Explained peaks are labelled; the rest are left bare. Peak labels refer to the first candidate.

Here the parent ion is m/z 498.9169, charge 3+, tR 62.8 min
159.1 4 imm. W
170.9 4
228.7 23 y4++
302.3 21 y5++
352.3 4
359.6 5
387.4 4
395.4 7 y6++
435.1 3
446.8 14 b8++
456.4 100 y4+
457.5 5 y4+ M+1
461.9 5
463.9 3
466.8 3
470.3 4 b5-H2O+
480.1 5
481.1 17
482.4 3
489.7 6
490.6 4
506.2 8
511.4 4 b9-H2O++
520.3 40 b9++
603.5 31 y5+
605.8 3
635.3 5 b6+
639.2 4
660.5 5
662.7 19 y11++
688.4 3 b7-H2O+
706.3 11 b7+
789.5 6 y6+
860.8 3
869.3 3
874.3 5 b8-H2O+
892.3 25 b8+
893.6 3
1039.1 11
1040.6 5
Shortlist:
#1 GLDDSFAWFPIAR - 99%
Elemental formula: C71H99N17O19
Monoisotopic mass: 1493.7303 Da
Explained intensity: 74%
Bonds covered: 5 of 12
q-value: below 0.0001

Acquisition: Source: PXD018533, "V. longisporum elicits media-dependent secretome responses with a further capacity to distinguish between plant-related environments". The sample analysed here came from Verticillium longisporum. The sample: strain: Vl43; material: culture supernatant (exoproteome); medium: simulated xylem medium; time: 4 days in test medium after 4 days pre-culture. Protease used: trypsin. Mass spectrometer LTQ Orbitrap Velos, fragmentation CID. Fragment masses are of low resolution, good to about 0.5 m/z.